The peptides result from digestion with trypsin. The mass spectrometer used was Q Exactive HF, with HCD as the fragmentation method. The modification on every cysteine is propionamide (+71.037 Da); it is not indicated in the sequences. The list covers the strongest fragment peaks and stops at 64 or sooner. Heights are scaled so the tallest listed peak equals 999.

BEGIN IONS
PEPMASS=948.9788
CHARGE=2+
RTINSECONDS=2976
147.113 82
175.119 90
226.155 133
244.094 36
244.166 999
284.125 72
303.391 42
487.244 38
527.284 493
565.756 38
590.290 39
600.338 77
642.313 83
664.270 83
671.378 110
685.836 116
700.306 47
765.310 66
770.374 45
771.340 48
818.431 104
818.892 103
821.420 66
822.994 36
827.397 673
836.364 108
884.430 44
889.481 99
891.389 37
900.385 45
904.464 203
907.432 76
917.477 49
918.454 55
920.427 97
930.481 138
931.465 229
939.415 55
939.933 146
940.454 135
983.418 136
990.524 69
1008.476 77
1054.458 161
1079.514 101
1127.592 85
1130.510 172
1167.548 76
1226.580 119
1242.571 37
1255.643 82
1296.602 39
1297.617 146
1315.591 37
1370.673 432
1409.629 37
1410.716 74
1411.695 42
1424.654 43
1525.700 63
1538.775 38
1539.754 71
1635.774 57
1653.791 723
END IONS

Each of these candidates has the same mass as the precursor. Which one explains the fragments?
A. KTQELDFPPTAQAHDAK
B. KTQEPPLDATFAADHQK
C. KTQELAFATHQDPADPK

Best fit: C
Matched b and y ions: 7 for A, 6 for B and 25 for C.

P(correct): 0.99
Explained peaks: 147.113: y(1) | 226.155: y(2)-H2O | 244.094: internal QD | 244.166: y(2) | 284.125: internal DPA | 487.244: b(4) | 527.284: y(5) | 600.338: b(5) | 642.313: y(6) | 671.378: b(6) | 685.836: b(12)²⁺ | 770.374: y(7) | 818.431: b(7) | 818.892: b(15)-NH3²⁺ | 827.397: b(15)²⁺ | 889.481: b(8) | 907.432: y(8) | 940.454: precursor-NH3²⁺ | 990.524: b(9) | 1008.476: y(9) | 1079.514: y(10) | 1127.592: b(10) | 1226.580: y(11) | 1255.643: b(11) | 1297.617: y(12) | 1370.673: b(12) | 1410.716: y(13) | 1538.775: b(14) | 1539.754: y(14) | 1635.774: b(15)-H2O | 1653.791: b(15)